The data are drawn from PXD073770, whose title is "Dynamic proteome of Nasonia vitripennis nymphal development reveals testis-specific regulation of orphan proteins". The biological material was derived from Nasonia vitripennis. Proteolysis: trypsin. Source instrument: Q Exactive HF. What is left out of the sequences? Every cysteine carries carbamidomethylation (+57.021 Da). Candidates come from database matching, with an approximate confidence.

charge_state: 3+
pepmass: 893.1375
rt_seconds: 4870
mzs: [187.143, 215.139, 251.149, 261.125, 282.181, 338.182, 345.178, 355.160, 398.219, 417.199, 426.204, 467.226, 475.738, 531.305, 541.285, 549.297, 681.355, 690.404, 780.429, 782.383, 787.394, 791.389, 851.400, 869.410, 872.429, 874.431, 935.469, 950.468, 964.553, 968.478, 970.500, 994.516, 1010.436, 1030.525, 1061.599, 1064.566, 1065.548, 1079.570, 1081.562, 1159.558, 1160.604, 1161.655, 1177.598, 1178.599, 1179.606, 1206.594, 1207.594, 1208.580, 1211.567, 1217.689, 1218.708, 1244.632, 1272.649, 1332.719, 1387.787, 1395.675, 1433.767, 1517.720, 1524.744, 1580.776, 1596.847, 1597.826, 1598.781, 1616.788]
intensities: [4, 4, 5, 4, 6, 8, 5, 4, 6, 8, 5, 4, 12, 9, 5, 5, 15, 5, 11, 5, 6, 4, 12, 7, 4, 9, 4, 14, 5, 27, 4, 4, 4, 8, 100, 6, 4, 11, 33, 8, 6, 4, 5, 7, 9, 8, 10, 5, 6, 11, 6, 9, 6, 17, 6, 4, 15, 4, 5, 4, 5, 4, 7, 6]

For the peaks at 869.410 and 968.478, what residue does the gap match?
Here the gap is 99.068, a match for valine (V) with its residue mass of 99.068.

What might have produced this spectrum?
HTQSINTSVLYTN(deam)GVPALVTLEYR (0.99)

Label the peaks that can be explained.
y2 = 338.182 | y3 = 467.226 | y5 = 681.355 | y6 = 780.429 | y8 = 964.553 | y9 = 1061.599 | y9(2+) = 531.305 | y11 = 1217.689 | y12 = 1332.719 | y13 = 1433.767 | y14 = 1596.847 | b7 = 782.383 | b8 = 869.410 | b9 = 968.478 | b10 = 1081.562 | b10(2+) = 541.285 | b11 = 1244.632 | b14 = 1517.720 | b15 = 1616.788 | b8-H2O = 851.400 | b8-H2O(2+) = 426.204 | b9-H2O = 950.468 | b9-H2O(2+) = 475.738 | b15-H2O = 1598.781 | TL-CO internal = 187.143 | TL internal = 215.139 | PAL internal = 282.181